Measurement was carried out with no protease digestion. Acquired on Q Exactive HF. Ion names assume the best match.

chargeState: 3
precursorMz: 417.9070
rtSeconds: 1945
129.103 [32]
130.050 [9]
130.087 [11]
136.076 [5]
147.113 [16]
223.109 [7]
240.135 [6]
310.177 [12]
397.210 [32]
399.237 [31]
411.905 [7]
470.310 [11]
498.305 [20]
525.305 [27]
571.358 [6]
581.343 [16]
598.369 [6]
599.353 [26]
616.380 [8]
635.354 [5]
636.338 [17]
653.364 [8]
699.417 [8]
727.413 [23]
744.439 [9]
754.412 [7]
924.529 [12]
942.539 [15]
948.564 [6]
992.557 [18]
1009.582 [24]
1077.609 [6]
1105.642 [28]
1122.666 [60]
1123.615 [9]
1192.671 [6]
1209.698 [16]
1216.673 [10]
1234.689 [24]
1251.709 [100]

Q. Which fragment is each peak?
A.
1251.709 prec
1122.666 y9
397.210 y3
129.103 y1-H2O
399.237 b3
1105.642 y9-NH3
525.305 y4
599.353 b5
1009.582 y8
727.413 b6
498.305 b4
992.557 y8-NH3
636.338 y5-NH3
581.343 b5-H2O
147.113 y1
942.539 b8
310.177 y2
924.529 b8-H2O
470.310 a4
130.087 y1-NH3
130.050 b1
653.364 y5
699.417 a6
754.412 y6
411.905 prec-H2O+++
571.358 a5
635.354 y5-H2O
136.076 imm Y

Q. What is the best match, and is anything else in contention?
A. [Acetyl]-SIRVTQKSYK
Assignment confidence: high

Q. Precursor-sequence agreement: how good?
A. That is an error of +0.7 ppm, since the calculated m/z is 417.9067.

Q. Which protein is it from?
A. Keratin, type II cytoskeletal 8 (KRT8, P05787), residues 2 to 11.

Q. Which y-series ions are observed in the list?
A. y1, y2, y3, y4, y5, y6, y8 and y9.